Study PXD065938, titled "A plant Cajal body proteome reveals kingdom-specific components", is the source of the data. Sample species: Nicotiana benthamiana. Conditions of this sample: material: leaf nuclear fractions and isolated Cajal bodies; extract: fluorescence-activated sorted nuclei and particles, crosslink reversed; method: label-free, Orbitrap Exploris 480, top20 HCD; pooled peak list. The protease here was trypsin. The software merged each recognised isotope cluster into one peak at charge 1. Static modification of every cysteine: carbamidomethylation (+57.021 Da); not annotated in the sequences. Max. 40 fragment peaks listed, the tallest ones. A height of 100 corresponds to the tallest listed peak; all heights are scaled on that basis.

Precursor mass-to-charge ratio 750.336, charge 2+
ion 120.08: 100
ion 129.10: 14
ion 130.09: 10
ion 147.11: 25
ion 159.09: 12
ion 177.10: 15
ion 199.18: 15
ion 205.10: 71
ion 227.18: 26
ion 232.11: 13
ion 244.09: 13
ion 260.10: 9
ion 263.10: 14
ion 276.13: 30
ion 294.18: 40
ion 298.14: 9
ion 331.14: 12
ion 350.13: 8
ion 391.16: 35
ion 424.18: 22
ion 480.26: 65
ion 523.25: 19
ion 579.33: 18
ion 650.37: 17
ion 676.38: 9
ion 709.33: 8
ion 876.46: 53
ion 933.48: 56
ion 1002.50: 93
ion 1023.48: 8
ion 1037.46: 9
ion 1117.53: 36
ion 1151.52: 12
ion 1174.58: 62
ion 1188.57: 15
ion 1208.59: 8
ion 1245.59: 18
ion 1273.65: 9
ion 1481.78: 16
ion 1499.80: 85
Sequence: not identified